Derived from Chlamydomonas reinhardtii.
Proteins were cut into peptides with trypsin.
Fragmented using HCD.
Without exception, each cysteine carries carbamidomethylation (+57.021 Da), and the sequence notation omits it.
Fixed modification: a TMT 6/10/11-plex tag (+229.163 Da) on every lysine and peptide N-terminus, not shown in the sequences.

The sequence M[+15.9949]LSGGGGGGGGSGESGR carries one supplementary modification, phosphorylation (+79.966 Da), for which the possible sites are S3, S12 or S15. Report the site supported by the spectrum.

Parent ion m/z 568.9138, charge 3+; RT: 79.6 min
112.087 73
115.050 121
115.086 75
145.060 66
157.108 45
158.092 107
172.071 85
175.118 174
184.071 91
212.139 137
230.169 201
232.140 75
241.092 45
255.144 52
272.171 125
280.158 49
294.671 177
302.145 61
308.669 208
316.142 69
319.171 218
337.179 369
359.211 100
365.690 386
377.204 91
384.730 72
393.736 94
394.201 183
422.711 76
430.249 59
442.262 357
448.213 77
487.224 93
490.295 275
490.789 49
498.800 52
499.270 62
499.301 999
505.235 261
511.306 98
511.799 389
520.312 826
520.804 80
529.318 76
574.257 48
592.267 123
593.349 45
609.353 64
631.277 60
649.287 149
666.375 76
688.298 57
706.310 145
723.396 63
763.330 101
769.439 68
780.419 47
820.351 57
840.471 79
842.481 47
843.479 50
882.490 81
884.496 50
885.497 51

Take y6 at 592.267, y7 at 649.287 and y8 at 706.310: this evidence fits S3 and not S12. Localization to S3 is in line with y3 at 319.171, y5 at 505.235 and y7 at 649.287; localization to S15 is not. M[+15.9949]LS[+79.9663]GGGGGGGGSGESGR, modified at S3.

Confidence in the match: 0.99
Assigned peaks:
175.12 → y1
232.14 → y2
319.17 → y3
448.21 → y4
505.24 → y5
592.27 → y6
649.29 → y7
706.31 → y8
763.33 → y9
820.35 → y10
377.20 → b1
157.11 → y1-H2O
158.09 → y1-NH3
302.15 → y3-NH3
487.22 → y5-H2O
574.26 → y6-H2O
631.28 → y7-H2O
316.14 → y7-H2O 2+
688.30 → y8-H2O
172.07 → int. GGG
112.09 → immonium R-NH3
230.17 → tag ion